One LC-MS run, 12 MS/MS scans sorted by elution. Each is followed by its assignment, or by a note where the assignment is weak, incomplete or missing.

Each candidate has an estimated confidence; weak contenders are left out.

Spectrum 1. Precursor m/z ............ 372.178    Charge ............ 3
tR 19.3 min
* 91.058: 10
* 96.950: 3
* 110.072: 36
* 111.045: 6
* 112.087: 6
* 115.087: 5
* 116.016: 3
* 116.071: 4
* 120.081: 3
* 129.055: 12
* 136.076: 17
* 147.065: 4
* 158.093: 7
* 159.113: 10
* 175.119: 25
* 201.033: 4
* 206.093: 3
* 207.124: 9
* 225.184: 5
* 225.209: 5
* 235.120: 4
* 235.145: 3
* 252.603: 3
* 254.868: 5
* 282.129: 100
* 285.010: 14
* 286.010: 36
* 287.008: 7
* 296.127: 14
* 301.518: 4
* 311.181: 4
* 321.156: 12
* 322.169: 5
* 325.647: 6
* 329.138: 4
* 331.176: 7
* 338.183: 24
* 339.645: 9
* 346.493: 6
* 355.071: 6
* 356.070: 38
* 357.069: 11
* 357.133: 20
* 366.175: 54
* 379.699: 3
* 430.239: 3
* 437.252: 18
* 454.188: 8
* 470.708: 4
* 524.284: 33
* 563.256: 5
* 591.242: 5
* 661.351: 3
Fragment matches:
- 175.119: y(1)
- 338.183: y(2)
- 437.252: y(3)
- 524.284: y(4)
- 661.351: y(5)
- 331.176: y(5)^2
- 379.699: y(6)^2
- 201.033: b(2)
- 357.133: b(3)
- 454.188: b(4)
- 591.242: b(5)
- 296.127: b(5)^2
- 339.645: b(6)^2
- 470.708: b(8)^2
- 158.093: y(1)-NH3
- 321.156: y(2)-NH3
- 322.169: y(5)-H2O^2
- 116.016: a(1)
- 329.138: a(3)
- 563.256: a(5)
- 366.175: prec-H2O^3
- 207.124: int. PH-CO
- 235.120: int. PH
- 311.181: int. GRP
- 110.072: imm(H)
- 112.087: imm(R-NH3)
- 136.076: imm(Y)
Leading candidate: C[Pyro-carbamidomethyl]GRPHSVYR, 75%

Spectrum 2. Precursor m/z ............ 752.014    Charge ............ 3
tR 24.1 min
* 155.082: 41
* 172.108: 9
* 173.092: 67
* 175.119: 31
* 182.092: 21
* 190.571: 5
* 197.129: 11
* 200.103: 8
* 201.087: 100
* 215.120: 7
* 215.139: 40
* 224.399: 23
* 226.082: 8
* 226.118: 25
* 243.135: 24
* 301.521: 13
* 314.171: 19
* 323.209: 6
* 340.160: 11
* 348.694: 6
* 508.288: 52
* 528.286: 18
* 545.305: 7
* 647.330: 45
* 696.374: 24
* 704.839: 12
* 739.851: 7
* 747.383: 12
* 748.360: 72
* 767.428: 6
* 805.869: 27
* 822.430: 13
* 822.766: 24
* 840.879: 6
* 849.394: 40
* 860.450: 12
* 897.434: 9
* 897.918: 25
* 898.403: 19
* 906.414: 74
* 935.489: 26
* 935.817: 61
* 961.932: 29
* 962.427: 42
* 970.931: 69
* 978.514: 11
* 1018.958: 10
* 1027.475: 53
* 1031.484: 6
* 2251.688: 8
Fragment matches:
- 175.119: y(1)
- 545.305: y(4)
- 508.288: y(7)^2
- 647.330: y(9)^2
- 704.839: y(10)^2
- 748.360: y(11)^2
- 805.869: y(12)^2
- 849.394: y(13)^2
- 906.414: y(14)^2
- 970.931: y(15)^2
- 1027.475: y(16)^2
- 201.087: b(2)
- 314.171: b(3)
- 739.851: y(11)-NH3^2
- 840.879: y(13)-NH3^2
- 961.932: y(15)-H2O^2
- 962.427: y(15)-NH3^2
- 1018.958: y(16)-NH3^2
- 173.092: a(2)
- 215.139: int. EI-CO
- 243.135: int. EI
Leading candidate: AEIENSDSDYDREK[Carbamidomethyl]LQER, 60% or AEIENSDSDYDRE[Carbamidomethyl]KLQER, 15%
Too few site-determining ions to place the modification firmly.

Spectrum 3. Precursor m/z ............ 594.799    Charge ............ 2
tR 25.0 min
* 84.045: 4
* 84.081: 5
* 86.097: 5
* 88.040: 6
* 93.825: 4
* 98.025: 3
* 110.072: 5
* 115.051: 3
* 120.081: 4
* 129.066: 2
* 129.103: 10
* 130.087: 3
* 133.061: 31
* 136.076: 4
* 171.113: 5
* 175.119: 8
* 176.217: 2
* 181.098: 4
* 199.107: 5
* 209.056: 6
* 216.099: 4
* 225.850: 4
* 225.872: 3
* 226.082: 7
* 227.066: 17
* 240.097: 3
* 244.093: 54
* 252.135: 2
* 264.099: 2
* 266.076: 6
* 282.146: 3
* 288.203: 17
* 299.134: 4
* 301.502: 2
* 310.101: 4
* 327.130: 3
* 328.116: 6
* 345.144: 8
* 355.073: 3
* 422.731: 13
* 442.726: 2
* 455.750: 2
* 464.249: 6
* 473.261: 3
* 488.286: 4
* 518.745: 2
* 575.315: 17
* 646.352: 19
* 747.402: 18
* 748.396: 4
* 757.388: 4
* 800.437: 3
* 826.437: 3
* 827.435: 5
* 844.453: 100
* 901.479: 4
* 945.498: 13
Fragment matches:
- 175.119: y(1)
- 288.203: y(2)
- 488.286: y(4)
- 575.315: y(5)
- 646.352: y(6)
- 747.402: y(7)
- 844.453: y(8)
- 422.731: y(8)^2
- 945.498: y(9)
- 473.261: y(9)^2
- 244.093: b(2)
- 345.144: b(3)
- 826.437: y(8)-H2O
- 827.435: y(8)-NH3
- 464.249: y(9)-H2O^2
- 226.082: b(2)-H2O
- 227.066: b(2)-NH3
- 327.130: b(3)-H2O
- 328.116: b(3)-NH3
- 88.040: a(1)
- 216.099: a(2)
- 171.113: int. TP-CO
- 181.098: int. TP-H2O
- 199.107: int. TP
- 84.045: imm(E-H2O)
- 86.097: imm(L/I)
Leading candidate: DQTPTASAELR, 99%
Elemental formula: C48H81N15O20
Calculated mass: 1187.5782 Da

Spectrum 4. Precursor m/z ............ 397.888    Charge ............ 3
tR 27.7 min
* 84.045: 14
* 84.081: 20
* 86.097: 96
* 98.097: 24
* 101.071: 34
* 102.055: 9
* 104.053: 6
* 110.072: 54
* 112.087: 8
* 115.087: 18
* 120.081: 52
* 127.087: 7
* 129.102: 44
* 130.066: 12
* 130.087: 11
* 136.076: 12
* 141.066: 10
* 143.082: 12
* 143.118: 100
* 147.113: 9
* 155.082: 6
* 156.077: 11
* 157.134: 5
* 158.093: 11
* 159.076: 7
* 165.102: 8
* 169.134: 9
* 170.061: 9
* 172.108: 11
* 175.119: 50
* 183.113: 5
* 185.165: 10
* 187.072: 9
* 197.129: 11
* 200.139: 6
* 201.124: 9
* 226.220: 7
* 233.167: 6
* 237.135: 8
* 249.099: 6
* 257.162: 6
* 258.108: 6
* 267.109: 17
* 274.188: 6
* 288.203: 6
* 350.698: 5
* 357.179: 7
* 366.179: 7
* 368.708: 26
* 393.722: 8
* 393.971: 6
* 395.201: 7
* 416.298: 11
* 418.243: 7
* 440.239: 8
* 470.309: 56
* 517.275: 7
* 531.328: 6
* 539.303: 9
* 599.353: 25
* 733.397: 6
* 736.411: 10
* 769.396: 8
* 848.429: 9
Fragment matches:
- 175.119: y(1)
- 274.188: y(2)
- 470.309: y(4)
- 599.353: y(5)
- 736.411: y(6)
- 368.708: y(6)^2
- 418.243: y(7)^2
- 357.179: b(3)
- 158.093: y(1)-NH3
- 257.162: y(2)-NH3
- 143.118: a(1)
- 159.076: int. AD-CO
- 169.134: int. PV-CO
- 187.072: int. AD
- 197.129: int. PV
- 237.135: int. VH
- 249.099: int. HE-H2O
- 267.109: int. HE
- 366.179: int. VHE
- 84.045: imm(E-H2O)
- 86.097: imm(L/I)
- 102.055: imm(E)
- 110.072: imm(H)
- 112.087: imm(R-NH3)
Leading candidate: [Carbamidomethyl]-IADVHEPVVR, 70%

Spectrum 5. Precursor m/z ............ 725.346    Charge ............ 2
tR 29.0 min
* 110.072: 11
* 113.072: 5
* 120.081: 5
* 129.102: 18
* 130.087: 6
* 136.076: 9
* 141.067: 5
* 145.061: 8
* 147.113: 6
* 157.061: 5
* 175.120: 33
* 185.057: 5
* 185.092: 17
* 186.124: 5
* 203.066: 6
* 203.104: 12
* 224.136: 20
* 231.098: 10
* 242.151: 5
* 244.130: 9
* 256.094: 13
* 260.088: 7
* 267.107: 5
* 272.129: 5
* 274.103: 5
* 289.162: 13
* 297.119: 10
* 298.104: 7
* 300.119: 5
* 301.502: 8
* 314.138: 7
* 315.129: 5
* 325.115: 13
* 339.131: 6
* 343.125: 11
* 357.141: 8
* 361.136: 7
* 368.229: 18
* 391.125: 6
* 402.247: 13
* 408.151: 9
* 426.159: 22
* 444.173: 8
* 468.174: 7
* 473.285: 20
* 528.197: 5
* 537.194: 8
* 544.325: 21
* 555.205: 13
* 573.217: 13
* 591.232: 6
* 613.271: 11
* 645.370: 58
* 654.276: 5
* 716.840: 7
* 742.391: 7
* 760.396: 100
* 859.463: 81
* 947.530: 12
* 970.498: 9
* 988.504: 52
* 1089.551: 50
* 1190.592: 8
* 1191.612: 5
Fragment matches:
- 175.120: y(1)
- 289.162: y(2)
- 402.247: y(3)
- 473.285: y(4)
- 544.325: y(5)
- 645.370: y(6)
- 760.396: y(7)
- 859.463: y(8)
- 988.504: y(9)
- 1089.551: y(10)
- 1190.592: y(11)
- 203.066: b(2)
- 260.088: b(3)
- 361.136: b(4)
- 591.232: b(6)
- 742.391: y(7)-H2O
- 970.498: y(9)-H2O
- 185.057: b(2)-H2O
- 343.125: b(4)-H2O
- 444.173: b(5)-H2O
- 573.217: b(6)-H2O
- 716.840: prec-NH3^2
- 185.092: int. TT-H2O
- 203.104: int. TT
- 231.098: int. TE
- 244.130: int. TAA
- 256.094: int. N[Deamidated]GT-H2O
- 274.103: int. N[Deamidated]GT
Leading candidate: SN[Deamidated]GTTEVDTAALNR, 98%
Elemental formula: C57H96N18O26
Calculated mass: 1448.6743 Da

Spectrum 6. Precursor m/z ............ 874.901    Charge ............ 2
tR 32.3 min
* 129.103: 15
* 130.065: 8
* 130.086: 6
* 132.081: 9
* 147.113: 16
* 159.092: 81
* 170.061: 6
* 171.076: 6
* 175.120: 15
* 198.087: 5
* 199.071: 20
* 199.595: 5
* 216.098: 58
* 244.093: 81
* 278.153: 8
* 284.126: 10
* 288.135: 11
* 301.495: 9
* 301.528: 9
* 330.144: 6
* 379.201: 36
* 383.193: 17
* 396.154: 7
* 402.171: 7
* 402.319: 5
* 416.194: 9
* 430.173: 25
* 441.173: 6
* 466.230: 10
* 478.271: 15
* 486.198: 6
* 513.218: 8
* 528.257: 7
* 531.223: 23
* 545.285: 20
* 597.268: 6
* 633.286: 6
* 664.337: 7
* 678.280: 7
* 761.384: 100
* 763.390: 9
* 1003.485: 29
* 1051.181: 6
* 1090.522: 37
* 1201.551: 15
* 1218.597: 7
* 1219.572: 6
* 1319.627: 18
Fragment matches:
- 147.113: y(1)
- 278.153: y(2)
- 379.201: y(3)
- 478.271: y(4)
- 664.337: y(6)
- 761.384: y(7)
- 1003.485: y(10)
- 1090.522: y(11)
- 1319.627: y(13)
- 244.093: b(2)
- 430.173: b(3)
- 531.223: b(4)
- 129.103: y(1)-H2O
- 130.086: y(1)-NH3
- 1201.551: y(12)-NH3
- 216.098: a(2)
- 284.126: int. PGE
- 288.135: int. WT
- 330.144: int. QSGG
- 383.193: int. PGEV
- 416.194: int. WTQ
- 159.092: imm(W)
Leading candidate: [Carbamidomethyl]-GEWTQSGGQPGEVTMK, 65% or GE[Carbamidomethyl]WTQSGGQPGEVTMK, 5%
Too few site-determining ions to place the modification firmly.

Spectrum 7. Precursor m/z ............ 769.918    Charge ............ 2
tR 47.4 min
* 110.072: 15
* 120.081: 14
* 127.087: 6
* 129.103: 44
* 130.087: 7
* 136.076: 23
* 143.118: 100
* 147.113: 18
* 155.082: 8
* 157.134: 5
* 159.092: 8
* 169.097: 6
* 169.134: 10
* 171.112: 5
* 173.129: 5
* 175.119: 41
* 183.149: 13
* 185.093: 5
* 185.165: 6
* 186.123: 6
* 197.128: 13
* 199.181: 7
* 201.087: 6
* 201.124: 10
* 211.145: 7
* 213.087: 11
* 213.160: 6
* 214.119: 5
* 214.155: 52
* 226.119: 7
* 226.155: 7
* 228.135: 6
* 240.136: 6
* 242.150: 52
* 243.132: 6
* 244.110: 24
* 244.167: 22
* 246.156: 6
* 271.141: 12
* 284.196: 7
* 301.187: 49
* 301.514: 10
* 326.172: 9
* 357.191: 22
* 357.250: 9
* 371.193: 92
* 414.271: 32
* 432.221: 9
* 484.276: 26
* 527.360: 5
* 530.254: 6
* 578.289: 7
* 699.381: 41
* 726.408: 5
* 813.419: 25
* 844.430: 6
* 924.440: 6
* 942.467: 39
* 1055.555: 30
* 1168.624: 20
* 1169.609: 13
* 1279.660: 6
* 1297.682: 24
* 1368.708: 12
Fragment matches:
- 175.119: y(1)
- 432.221: y(4)
- 699.381: y(7)
- 813.419: y(8)
- 942.467: y(9)
- 1055.555: y(10)
- 1168.624: y(11)
- 1297.682: y(12)
- 1368.708: y(13)
- 171.112: b(1)
- 242.150: b(2)
- 371.193: b(3)
- 484.276: b(4)
- 726.408: b(6)
- 924.440: y(9)-H2O
- 1279.660: y(12)-H2O
- 143.118: a(1)
- 214.155: a(2)
- 127.087: int. PG-CO
- 155.082: int. PG
- 201.087: int. AE
- 243.132: int. EL
Leading candidate: [Carbamidomethyl]-IAELLENPGIAADR, 85%
Elemental formula: C66H111N19O23
Calculated mass: 1537.8100 Da

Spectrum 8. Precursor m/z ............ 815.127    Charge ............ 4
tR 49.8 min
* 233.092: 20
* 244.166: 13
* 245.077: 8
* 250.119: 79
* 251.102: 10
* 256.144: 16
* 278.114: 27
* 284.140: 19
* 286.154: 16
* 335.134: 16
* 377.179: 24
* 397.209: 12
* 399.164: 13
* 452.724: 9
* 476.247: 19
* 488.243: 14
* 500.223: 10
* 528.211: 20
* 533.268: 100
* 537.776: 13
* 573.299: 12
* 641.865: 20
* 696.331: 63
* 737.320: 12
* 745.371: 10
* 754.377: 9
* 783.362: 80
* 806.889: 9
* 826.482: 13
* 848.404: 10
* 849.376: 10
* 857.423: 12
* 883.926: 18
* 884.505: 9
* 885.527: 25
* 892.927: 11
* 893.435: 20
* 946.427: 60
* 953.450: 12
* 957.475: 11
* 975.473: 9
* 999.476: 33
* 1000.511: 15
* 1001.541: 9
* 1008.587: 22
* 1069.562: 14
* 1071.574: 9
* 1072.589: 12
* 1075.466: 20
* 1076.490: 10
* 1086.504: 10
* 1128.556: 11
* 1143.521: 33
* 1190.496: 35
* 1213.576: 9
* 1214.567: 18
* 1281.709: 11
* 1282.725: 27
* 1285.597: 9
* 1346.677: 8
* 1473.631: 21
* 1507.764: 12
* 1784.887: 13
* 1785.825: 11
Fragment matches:
- 377.179: y(3)
- 476.247: y(4)
- 533.268: y(5)
- 696.331: y(6)
- 783.362: y(7)
- 946.427: y(8)
- 1075.466: y(9)
- 1190.496: y(10)
- 1473.631: y(12)
- 737.320: y(12)^2
- 278.114: b(2)
- 335.134: b(3)
- 1346.677: b(13)
- 806.889: b(15)^2
- 857.423: b(16)^2
- 892.927: b(17)^2
- 848.404: b(16)-H2O^2
- 883.926: b(17)-H2O^2
- 250.119: a(2)
- 1086.504: prec^3
- 233.092: int. YS-H2O
- 245.077: int. N[Deamidated]E
- 251.102: int. YS
- 256.144: int. PW-CO
- 284.140: int. PW
- 399.164: int. PWN[Deamidated]
- 528.211: int. PWN[Deamidated]E
- 893.435: b(17)^2 isotope
Leading candidate: NYGAGIDDRLTGLHETAPWN[Deamidated]EYSYGVSDR, 99%
Elemental formula: C142H205N39O50
Calculated mass: 3256.4697 Da

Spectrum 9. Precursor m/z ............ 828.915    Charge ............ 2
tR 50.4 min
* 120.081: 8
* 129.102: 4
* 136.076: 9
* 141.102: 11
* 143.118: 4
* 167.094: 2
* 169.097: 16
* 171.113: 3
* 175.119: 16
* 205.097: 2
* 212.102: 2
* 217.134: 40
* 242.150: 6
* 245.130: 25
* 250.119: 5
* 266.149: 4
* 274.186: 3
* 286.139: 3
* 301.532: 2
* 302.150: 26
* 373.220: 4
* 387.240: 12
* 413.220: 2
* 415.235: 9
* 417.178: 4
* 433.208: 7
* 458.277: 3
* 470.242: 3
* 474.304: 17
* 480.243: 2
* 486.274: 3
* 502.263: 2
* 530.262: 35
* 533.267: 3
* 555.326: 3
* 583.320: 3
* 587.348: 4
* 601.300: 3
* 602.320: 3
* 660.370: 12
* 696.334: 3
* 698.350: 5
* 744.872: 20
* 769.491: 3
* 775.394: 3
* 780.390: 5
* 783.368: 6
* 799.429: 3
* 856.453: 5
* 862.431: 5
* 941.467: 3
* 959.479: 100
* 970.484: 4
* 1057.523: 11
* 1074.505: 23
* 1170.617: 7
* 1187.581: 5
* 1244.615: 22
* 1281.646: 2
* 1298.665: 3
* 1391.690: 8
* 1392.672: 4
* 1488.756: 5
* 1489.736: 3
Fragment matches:
- 175.119: y(1)
- 274.186: y(2)
- 474.304: y(4)
- 660.370: y(6)
- 775.394: y(7)
- 862.431: y(8)
- 959.479: y(9)
- 480.243: y(9)^2
- 1074.505: y(10)
- 1187.581: y(11)
- 1244.615: y(12)
- 1391.690: y(13)
- 696.334: y(13)^2
- 744.872: y(14)^2
- 780.390: y(15)^2
- 169.097: b(2)
- 266.149: b(3)
- 413.220: b(4)
- 470.242: b(5)
- 583.320: b(6)
- 698.350: b(7)
- 941.467: y(9)-H2O
- 141.102: a(2)
- 555.326: a(6)
- 143.118: int. GL-CO
- 171.113: int. GL
- 205.097: int. FG
- 217.134: int. PF-CO
- 245.130: int. PF
- 286.139: int. GLD
- 302.150: int. PFG
- 415.235: int. PFGL
- 433.208: int. FGLD
- 530.262: int. PFGLD
- 120.081: imm(F)
Leading candidate: PAPFGLDPSDADTVVR, 99%
Elemental formula: C73H113N19O25
Calculated mass: 1655.8155 Da

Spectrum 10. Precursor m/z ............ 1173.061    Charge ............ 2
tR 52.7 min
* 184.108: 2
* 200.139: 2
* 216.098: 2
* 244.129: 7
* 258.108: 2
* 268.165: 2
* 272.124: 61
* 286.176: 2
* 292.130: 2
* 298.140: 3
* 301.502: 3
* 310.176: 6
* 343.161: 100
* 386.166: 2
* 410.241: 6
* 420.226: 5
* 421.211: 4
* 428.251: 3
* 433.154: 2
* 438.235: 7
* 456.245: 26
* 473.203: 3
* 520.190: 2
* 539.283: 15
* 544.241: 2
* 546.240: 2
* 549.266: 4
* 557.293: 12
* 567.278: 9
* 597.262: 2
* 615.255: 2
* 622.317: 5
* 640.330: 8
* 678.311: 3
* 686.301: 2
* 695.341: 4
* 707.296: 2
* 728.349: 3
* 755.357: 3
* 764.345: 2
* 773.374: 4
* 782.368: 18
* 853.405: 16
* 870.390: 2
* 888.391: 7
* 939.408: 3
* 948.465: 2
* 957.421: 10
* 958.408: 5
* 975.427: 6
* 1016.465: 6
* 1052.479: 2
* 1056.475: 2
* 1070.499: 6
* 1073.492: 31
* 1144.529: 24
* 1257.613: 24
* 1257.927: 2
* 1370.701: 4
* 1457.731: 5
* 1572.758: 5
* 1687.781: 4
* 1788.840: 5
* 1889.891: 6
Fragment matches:
- 310.176: y(2)
- 438.235: y(3)
- 567.278: y(4)
- 695.341: y(5)
- 782.368: y(6)
- 853.405: y(7)
- 1016.465: y(8)
- 1073.492: y(9)
- 1144.529: y(10)
- 1257.613: y(11)
- 1370.701: y(12)
- 1457.731: y(13)
- 1572.758: y(14)
- 1687.781: y(15)
- 1788.840: y(16)
- 1889.891: y(17)
- 272.124: b(2)
- 343.161: b(3)
- 456.245: b(4)
- 557.293: b(5)
- 773.374: b(7)
- 888.391: b(8)
- 975.427: b(9)
- 420.226: y(3)-H2O
- 421.211: y(3)-NH3
- 549.266: y(4)-H2O
- 678.311: y(5)-NH3
- 539.283: b(5)-H2O
- 640.330: b(6)-H2O
- 755.357: b(7)-H2O
- 870.390: b(8)-H2O
- 957.421: b(9)-H2O
- 1070.499: b(10)-H2O
- 244.129: a(2)
- 428.251: a(4)
- 216.098: int. SQ
- 258.108: int. QE
- 268.165: int. ALT-H2O
- 286.176: int. ALT
- 292.130: int. QY
- 386.166: int. QEQ
- 433.154: int. TTDD
- 473.203: int. SQEQ
Leading candidate: [Carbamidomethyl]-VDALTTDDSILAGYASQEQYK, 65% or VD[Carbamidomethyl]ALTTDDSILAGYASQEQYK, 5%
Too few site-determining ions to place the modification firmly.

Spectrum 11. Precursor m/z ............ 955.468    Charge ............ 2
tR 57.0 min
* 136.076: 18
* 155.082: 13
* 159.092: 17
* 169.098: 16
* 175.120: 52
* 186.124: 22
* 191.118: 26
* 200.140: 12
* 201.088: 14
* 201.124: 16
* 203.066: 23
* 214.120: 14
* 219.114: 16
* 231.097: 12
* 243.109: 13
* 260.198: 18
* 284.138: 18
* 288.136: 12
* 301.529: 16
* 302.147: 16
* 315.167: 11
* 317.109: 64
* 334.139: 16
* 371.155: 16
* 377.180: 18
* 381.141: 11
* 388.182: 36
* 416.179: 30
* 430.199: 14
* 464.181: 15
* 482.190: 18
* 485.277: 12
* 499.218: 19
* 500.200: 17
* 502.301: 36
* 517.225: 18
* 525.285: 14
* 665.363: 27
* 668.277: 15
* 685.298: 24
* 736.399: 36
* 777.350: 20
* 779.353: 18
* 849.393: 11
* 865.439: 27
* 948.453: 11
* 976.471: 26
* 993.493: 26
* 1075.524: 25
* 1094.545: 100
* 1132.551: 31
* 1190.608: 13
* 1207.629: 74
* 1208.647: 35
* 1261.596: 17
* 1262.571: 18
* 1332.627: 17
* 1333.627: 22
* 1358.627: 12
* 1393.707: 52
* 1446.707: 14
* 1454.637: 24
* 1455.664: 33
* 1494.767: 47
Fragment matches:
- 260.198: y(2)
- 502.301: y(4)
- 665.363: y(5)
- 736.399: y(6)
- 865.439: y(7)
- 993.493: y(8)
- 1094.545: y(9)
- 1207.629: y(10)
- 1393.707: y(11)
- 1494.767: y(12)
- 203.066: b(2)
- 317.109: b(3)
- 416.179: b(4)
- 517.225: b(5)
- 485.277: y(4)-NH3
- 976.471: y(8)-NH3
- 1190.608: y(10)-NH3
- 499.218: b(5)-H2O
- 500.200: b(5)-NH3
- 685.298: b(6)-H2O
- 388.182: a(4)
- 186.124: int. NV-CO
- 201.088: int. EA
- 201.124: int. VT
- 214.120: int. NV
- 243.109: int. NQ
- 288.136: int. TW
- 315.167: int. NVT
- 136.076: imm(Y)
- 159.092: imm(W)
Leading candidate: SDNVTWLTQEAYNQLK, 99%
Elemental formula: C84H128N22O29
Calculated mass: 1908.9218 Da

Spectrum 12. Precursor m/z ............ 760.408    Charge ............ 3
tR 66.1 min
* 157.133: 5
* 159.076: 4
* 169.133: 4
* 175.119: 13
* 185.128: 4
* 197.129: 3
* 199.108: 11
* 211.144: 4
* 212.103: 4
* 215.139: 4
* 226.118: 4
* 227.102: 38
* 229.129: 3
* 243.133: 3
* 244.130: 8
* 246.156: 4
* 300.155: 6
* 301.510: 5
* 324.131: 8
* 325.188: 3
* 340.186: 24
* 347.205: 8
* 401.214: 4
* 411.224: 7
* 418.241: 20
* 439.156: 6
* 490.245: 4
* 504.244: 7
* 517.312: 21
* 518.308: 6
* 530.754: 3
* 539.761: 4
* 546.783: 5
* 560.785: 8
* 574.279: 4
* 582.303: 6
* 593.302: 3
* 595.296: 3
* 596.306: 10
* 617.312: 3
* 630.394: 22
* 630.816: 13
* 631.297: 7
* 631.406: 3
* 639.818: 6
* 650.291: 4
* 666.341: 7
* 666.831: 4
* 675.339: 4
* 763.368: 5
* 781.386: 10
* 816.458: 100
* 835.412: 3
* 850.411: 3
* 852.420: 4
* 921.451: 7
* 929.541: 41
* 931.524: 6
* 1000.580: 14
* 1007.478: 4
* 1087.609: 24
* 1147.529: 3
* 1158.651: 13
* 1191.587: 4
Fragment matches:
- 175.119: y(1)
- 246.156: y(2)
- 347.205: y(3)
- 418.241: y(4)
- 517.312: y(5)
- 630.394: y(6)
- 816.458: y(8)
- 929.541: y(9)
- 1000.580: y(10)
- 1087.609: y(11)
- 1158.651: y(12)
- 324.131: b(3)
- 439.156: b(4)
- 781.386: b(7)
- 1007.478: b(9)
- 504.244: b(9)^2
- 560.785: b(10)^2
- 596.306: b(11)^2
- 639.818: b(12)^2
- 675.339: b(13)^2
- 229.129: y(2)-NH3
- 401.214: y(4)-NH3
- 650.291: b(6)-H2O
- 763.368: b(7)-H2O
- 630.816: b(12)-H2O^2
- 666.341: b(13)-H2O^2
- 666.831: b(13)-NH3^2
- 159.076: a(2)
- 157.133: int. LA-CO
- 185.128: int. LA
- 197.129: int. TL-H2O
- 199.108: int. PE-CO
- 211.144: int. LP
- 215.139: int. TL
- 227.102: int. PE
- 243.133: int. EL
- 244.130: int. DK
- 300.155: int. LGE
- 340.186: int. LPE
- 411.224: int. PELA
Leading candidate: DAHDKTLPELASALGELVATAR via the M+1 peak, 99%
Elemental formula: C98H164N28O34
Calculated mass: 2277.1965 Da

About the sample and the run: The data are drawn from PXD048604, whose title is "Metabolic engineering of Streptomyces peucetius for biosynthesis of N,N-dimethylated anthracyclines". Derived from Streptomyces peucetius subsp. caesius. enzyme=trypsin. For these measurements the instrument was Q Exactive HF and fragmentation was done by HCD.